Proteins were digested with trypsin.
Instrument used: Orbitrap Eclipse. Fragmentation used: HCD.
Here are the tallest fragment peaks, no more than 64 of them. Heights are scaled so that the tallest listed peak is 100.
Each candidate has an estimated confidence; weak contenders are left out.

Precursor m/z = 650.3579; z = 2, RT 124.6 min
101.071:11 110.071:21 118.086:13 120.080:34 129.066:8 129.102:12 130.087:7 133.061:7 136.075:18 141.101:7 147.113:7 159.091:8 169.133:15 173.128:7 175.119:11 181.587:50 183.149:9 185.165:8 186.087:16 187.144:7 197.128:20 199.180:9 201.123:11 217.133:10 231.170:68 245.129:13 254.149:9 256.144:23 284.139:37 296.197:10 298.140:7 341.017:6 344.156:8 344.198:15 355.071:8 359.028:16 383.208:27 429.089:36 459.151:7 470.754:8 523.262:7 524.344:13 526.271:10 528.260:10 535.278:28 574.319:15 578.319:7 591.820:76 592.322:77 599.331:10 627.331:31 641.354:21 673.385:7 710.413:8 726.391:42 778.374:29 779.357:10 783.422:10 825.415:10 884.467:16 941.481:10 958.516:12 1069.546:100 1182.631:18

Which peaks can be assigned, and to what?
101.071 = immonium Q, 118.086 = y1, 120.080 = immonium F, 159.091 = immonium W, 169.133 = a2, 197.128 = b2, 231.170 = y2, 344.156 = internal GTGQ, 344.198 = b3, 383.208 = internal PWV, 528.260 = internal PFPW, 574.319 = y6, 599.331 = a5, 627.331 = b5, 641.354 = parent-H2O++, 673.385 = y7, 726.391 = b6, 783.422 = b7, 884.467 = b8, 941.481 = b9, 1069.546 = b10, 1182.631 = b11

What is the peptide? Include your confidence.
VPFPWVGTGQLV (prob. 99%)

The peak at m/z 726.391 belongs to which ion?
m/z 726.391 is identified as b6, representing the first 6 residues (VPFPWV), charge 1+.

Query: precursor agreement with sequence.
The theoretical value, m/z 650.3584, yields a relative error of -0.8 ppm.

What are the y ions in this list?
y1, y2, y6 and y7.